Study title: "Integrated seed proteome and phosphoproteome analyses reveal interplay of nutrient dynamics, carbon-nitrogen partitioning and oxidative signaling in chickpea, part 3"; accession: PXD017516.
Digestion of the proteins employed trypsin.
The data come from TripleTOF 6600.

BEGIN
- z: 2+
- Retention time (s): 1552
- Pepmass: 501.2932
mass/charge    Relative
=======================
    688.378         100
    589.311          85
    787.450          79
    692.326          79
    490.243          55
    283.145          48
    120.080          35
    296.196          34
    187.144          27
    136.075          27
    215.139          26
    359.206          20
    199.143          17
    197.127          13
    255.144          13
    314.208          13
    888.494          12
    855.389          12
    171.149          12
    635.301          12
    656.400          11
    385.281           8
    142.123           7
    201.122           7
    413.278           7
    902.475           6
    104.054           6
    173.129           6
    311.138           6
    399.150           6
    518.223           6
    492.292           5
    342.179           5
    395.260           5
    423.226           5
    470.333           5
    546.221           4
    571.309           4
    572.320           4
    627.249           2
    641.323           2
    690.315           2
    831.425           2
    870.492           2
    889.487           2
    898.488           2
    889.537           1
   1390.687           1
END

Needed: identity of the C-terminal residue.
R, arginine.

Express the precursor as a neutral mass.
By the relation M = (m/z − 1.00728) × 2, M is 1000.572 Da.

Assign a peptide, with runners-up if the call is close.
LTVVVMSPR (99%)

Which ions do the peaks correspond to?
ion	m/z
y3	359.21
y4	490.24
y5	589.31
y6	688.38
y7	787.45
y8	888.49
b2	215.14
b3	314.21
b4	413.28
y2-NH3	255.14
y3-NH3	342.18
y5-H2O	571.31
y8-H2O	870.49
b2-H2O	197.13
b3-H2O	296.20
b4-H2O	395.26
a2	187.14
a4	385.28
p-H2O++	492.29
VV-CO internal	171.15
TV-CO internal	173.13
VV internal	199.14
TV internal	201.12
immonium M	104.05

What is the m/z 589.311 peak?
m/z 589.311 is labelled y5, which refers to the last 5 residues (VMSPR), charge 1+.

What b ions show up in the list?
b2, b3 and b4.

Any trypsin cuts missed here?
None present.

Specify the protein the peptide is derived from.
Early nodulin-like protein 3 (LOC101505878, A0A1S2Y4S1), residues 122 to 130.